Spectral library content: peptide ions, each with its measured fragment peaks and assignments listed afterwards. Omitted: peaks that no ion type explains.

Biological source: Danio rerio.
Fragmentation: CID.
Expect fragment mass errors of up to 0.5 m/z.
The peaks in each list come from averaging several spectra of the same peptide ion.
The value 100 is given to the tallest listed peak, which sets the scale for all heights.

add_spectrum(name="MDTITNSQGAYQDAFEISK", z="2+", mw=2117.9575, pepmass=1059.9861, mzs=np.array([476.40, 623.40, 676.40, 694.40, 809.40, 830.00, 873.40, 891.40, 937.40, 948.60, 1051.00, 1100.60, 1101.60, 1171.80, 1228.80, 1229.80, 1425.60, 1443.80, 1444.80, 1557.80, 1559.00, 1658.80, 1659.80, 1886.00]), intensities=np.array([39, 33, 22, 24, 27, 30, 30, 25, 25, 38, 57, 66, 38, 28, 100, 58, 25, 39, 36, 29, 30, 41, 27, 24]), label=["y4", "y5", "b6", "y6", "y7", "y15^2", "b8-18", "b8", "y17^2 or y8", "b9", "parent-18^2", "y9", "y9 iso1", "y10", "y11", "y11 iso1", "b13", "y13", "y13 iso1", "y14", "y14 iso1", "y15", "y15 iso1", "b17"])
Est. probability: 0.99

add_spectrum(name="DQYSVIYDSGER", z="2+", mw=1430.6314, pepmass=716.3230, mzs=np.array([244.00, 361.20, 407.20, 448.20, 476.20, 494.20, 563.40, 575.40, 593.40, 688.40, 706.40, 707.40, 726.40, 727.40, 839.40, 840.40, 851.40, 869.40, 938.40, 939.60, 984.60, 1025.60, 1026.60, 1188.60, 1189.60]), intensities=np.array([12, 19, 14, 32, 19, 17, 41, 50, 25, 29, 52, 63, 77, 37, 100, 49, 20, 24, 22, 13, 15, 24, 14, 23, 18]), label=["b2", "y3", "b3", "y4", "b4-18", "b4", "y5", "b5-18", "b5", "b6-18", "b6", "parent-18^2", "y6", "y6 iso1", "y7", "y7 iso1", "b7-18", "b7", "y8", "y8 iso1", "b8", "y9", "y9 iso1", "y10", "y10 iso1"])
Est. probability: 0.99

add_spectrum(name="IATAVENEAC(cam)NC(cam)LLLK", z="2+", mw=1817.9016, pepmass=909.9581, mzs=np.array([373.20, 428.40, 456.40, 486.20, 585.40, 646.60, 760.40, 810.60, 818.00, 828.40, 881.60, 899.40, 900.80, 920.40, 991.60, 992.60, 1042.40, 1059.40, 1120.60, 1156.60, 1217.60, 1234.60, 1235.60, 1363.80, 1364.80, 1446.60, 1559.80, 1560.80, 1672.80, 1673.80]), intensities=np.array([35, 23, 31, 48, 23, 47, 51, 22, 29, 33, 23, 37, 58, 54, 100, 75, 22, 37, 42, 23, 22, 56, 41, 44, 31, 34, 51, 42, 38, 42]), label=["y3", "a5", "b5", "y4", "b6", "y5", "y6", "b8-18", "y14^2", "b8", "b9-18", "b9", "parent-18^2", "y7", "y8", "y8 iso1", "b10-17", "b10", "y9", "b11-17", "y10-17", "y10", "y10 iso1", "y11", "y11 iso1", "b13", "b14", "b14 iso1", "b15", "b15 iso1"])
Est. probability: 0.99

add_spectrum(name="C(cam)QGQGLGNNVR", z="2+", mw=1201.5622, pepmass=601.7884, mzs=np.array([271.00, 272.00, 274.40, 289.00, 346.20, 388.20, 456.20, 474.20, 484.40, 502.40, 514.20, 515.20, 542.40, 559.40, 560.40, 592.80, 626.40, 627.40, 644.20, 672.40, 673.40, 684.20, 712.40, 729.40, 730.40, 840.40, 857.60, 897.60, 914.60, 915.60, 929.60, 1011.40]), intensities=np.array([9, 12, 7, 15, 8, 9, 12, 10, 6, 12, 17, 7, 6, 95, 32, 100, 10, 14, 6, 20, 9, 7, 6, 66, 33, 11, 10, 11, 50, 28, 8, 7]), label=["b2-18", "b2-17", "y2", "b2", "b3", "y3", "b4-18", "b4", "y4-18", "y4", "b5-17", "b5-17 iso1", "y5-17", "y5", "y5 iso1", "parent-18^2", "b6-18", "b6-17", "b6", "y6", "y6 iso1", "b7-17", "y7-17", "y7", "y7 iso1", "y8-17", "y8", "y9-17", "y9", "y9 iso1", "b9", "b10-17"])
Est. probability: 0.99

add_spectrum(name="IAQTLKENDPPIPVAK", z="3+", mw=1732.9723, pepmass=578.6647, mzs=np.array([313.20, 361.40, 414.40, 507.40, 509.40, 555.80, 573.00, 604.40, 624.60, 625.40, 661.00, 711.40, 721.60, 722.60, 766.60, 775.40, 811.00, 1013.60, 1014.60]), intensities=np.array([8, 100, 11, 59, 14, 9, 89, 14, 37, 10, 15, 23, 76, 36, 11, 33, 11, 34, 17]), label=["b3", "y7^2", "y4 or b4", "b9^2", "b5-18 or y5-18", "b10^2", "parent-18^3", "y11^2 or b11^2", "y6", "y6 iso1", "y12^2 or b12^2", "y13^2", "y7", "y7 iso1", "b7-18 or y14-18^2", "y14^2", "y15^2", "b9", "b9 iso1"])
Est. probability: 0.99

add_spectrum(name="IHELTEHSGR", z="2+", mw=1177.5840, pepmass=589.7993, mzs=np.array([232.00, 251.20, 319.20, 362.20, 380.40, 456.20, 493.40, 533.40, 580.80, 585.20, 686.40, 705.40, 723.40, 799.40, 800.40, 928.60, 929.40]), intensities=np.array([19, 66, 15, 16, 35, 38, 16, 42, 54, 26, 66, 23, 17, 75, 17, 100, 47]), label=["y2", "b2", "y3", "b3-18", "b3", "y4", "b4", "y9^2", "parent-18^2", "y5", "y6", "b6-18", "b6", "y7", "y7 iso1", "y8", "y8 iso1"])
Est. probability: 0.99